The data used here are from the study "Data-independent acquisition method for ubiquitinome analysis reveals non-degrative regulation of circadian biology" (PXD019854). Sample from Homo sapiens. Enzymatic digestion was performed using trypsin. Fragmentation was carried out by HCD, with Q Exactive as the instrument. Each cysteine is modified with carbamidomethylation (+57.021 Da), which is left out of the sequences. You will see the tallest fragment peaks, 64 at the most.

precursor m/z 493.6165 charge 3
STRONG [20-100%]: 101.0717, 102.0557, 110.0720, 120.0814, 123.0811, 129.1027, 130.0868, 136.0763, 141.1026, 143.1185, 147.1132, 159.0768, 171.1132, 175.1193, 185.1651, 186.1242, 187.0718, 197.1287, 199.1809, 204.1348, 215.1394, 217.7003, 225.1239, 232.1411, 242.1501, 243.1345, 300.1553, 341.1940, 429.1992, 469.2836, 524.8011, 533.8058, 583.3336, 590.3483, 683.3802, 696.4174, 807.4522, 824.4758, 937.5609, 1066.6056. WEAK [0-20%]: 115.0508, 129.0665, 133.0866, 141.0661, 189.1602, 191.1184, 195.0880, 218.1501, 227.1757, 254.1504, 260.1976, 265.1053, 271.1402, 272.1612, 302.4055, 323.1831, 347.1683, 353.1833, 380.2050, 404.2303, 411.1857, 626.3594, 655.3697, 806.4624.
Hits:
- LGELELQLK(+114.04)HGK	99%
Modifications: a diglycine remnant of ubiquitin on K9
Molecular formula: C65H111N19O20
Theoretical neutral mass: 1477.8253 Da
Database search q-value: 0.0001
Protein match: Focadhesin (FOCAD, Q5VW36)
Taxon: Homo sapiens
Residues whose order the peaks leave open: none
What each peak is: y1 at 147.1132 | y2 at 204.1348 | y3 at 341.1940 | y4 at 583.3336 | y5 at 696.4174 | y6 at 824.4758 | y7 at 937.5609 | y7²⁺ at 469.2836 | y8 at 1066.6056 | y8²⁺ at 533.8058 | y9²⁺ at 590.3483 | y11²⁺ at 683.3802 | b2 at 171.1132 | b3 at 300.1553 | b6 at 655.3697 | y1-H2O at 129.1027 | y1-NH3 at 130.0868 | y2-H2O at 186.1242 | y3-H2O at 323.1831 | y6-NH3 at 807.4522 | y6-NH3²⁺ at 404.2303 | y8-H2O²⁺ at 524.8011 | a2 at 143.1185 | a3 at 272.1612 | internal GE-CO at 159.0768 | internal GE at 187.0718 | internal HG at 195.0880 | internal EL-CO at 215.1394 | internal EL-H2O at 225.1239 | internal LQ at 242.1501 | internal EL at 243.1345 | internal K(+114.04)H at 380.2050 | internal GELE at 429.1992 | Imm-Q at 101.0717 | Imm-E at 102.0557 | Imm-H at 110.0720